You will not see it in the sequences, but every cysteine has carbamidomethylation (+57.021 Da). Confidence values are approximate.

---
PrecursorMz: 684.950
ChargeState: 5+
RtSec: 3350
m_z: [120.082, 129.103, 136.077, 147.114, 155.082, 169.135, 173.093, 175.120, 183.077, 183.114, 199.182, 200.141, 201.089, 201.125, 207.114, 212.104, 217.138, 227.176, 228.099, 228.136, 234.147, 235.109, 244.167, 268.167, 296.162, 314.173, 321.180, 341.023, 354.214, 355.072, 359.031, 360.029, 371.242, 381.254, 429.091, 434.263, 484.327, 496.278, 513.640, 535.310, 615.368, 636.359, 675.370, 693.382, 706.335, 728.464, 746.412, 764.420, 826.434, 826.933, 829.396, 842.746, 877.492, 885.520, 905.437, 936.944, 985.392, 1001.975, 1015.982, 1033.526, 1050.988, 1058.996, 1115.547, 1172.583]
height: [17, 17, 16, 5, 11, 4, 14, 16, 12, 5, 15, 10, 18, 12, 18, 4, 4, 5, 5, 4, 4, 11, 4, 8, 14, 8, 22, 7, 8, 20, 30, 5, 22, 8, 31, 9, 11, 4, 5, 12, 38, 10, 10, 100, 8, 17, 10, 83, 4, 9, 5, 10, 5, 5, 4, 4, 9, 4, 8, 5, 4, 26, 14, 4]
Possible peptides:
  EALLSSAVDHGSDEVKFRQDLMN[+0.9840]IAGTTLSSK	uncertain
  EALLSSAVDHGSDEVKFRQDLMNIAGTTLSSK as its M+1 isotope	outside chance
  EALLSSAVDHGSDEVKFRQ[+0.9840]DLMNIAGTTLSSK	outside chance
Source protein: T-complex protein 1 subunit beta (CCT2, P78371) | Protein positions: 139-170
Labelled peaks (best match): 147.11: y1 | 234.15: y2 | 321.18: y3 | 434.26: y4 | 535.31: y5 | 636.36: y6 | 693.38: y7 | 764.42: y8 | 877.49: y9 | 201.09: b2 | 314.17: b3 | 706.34: b14²⁺ | 129.10: y1-H2O | 675.37: y7-H2O | 746.41: y8-H2O | 183.08: b2-H2O | 296.16: b3-H2O | 496.28: b5-H2O | 173.09: a2 | 183.11: internal LS-H2O | 199.18: internal LL-CO | 201.13: internal LS | 227.18: internal LL | 120.08: imm(F)

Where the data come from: Species sampled: Homo sapiens. Peptides were produced with trypsin as the protease. The fragmentation method was HCD.